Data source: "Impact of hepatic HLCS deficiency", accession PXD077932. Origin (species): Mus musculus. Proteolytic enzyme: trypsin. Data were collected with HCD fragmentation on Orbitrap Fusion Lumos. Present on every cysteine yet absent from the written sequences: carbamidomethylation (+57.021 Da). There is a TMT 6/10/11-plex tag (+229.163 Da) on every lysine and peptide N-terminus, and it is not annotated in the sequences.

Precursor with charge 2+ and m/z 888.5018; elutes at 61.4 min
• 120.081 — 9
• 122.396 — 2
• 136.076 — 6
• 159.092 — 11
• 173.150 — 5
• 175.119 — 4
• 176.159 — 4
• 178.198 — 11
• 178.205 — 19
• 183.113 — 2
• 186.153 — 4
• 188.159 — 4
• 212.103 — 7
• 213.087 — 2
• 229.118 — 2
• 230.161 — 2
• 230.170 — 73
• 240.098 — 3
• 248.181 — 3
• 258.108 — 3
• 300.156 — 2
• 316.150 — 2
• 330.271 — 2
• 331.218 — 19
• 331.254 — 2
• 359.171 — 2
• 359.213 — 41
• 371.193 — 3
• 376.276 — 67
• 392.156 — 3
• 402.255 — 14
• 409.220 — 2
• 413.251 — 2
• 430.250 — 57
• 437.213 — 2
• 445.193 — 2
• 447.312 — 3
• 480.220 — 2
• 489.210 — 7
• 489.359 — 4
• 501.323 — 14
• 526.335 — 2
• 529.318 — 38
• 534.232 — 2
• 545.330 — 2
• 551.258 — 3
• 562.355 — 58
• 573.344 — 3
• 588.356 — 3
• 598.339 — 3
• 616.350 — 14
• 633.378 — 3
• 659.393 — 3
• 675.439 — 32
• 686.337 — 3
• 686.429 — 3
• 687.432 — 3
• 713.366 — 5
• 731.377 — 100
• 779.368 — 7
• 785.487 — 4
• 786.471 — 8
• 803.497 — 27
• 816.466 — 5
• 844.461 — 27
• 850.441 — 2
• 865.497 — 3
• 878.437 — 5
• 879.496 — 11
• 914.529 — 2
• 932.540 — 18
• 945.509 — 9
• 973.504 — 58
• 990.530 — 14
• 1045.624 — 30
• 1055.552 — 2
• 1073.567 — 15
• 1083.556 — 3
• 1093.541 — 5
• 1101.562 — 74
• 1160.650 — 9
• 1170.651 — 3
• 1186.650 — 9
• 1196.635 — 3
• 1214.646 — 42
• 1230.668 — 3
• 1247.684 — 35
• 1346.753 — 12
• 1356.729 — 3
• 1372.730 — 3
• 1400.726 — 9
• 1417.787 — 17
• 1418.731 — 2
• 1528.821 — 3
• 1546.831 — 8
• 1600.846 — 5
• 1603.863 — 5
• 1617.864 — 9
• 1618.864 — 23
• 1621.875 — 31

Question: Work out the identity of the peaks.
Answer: 376.276 [y1]; 562.355 [y2]; 675.439 [y3]; 803.497 [y4]; 932.540 [y5]; 1045.624 [y6]; 1160.650 [y7]; 1247.684 [y8]; 1346.753 [y9]; 1417.787 [y10]; 359.213 [b1]; 430.250 [b2]; 529.318 [b3]; 616.350 [b4]; 731.377 [b5]; 844.461 [b6]; 973.504 [b7]; 1101.562 [b8]; 1214.646 [b9]; 1400.726 [b10]; 545.330 [y2-NH3]; 785.487 [y4-H2O]; 786.471 [y4-NH3]; 914.529 [y5-H2O]; 1230.668 [y8-NH3]; 598.339 [b4-H2O]; 713.366 [b5-H2O]; 1083.556 [b8-H2O]; 1196.635 [b9-H2O]; 331.218 [a1]; 402.255 [a2]; 501.323 [a3]; 588.356 [a4]; 816.466 [a6]; 945.509 [a7]; 1073.567 [a8]; 1186.650 [a9]; 1372.730 [a10]; 879.496 [precursor-H2O²⁺]; 229.118 [int DL]; 240.098 [int EQ-H2O]; 258.108 [int EQ]; 316.150 [int SDL]; 371.193 [int LEQ]; 445.193 [int SDLE]; 159.092 [immonium W]; 230.170 [tag ion]

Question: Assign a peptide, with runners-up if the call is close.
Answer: EAVSDLEQLWK
Certainty: 0.99
Could also be: none found

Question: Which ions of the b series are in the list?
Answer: b1, b2, b3, b4, b5, b6, b7, b8, b9 and b10.

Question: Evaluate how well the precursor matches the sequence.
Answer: Taking 888.5008 as the calculated m/z, the error equals +1.1 ppm.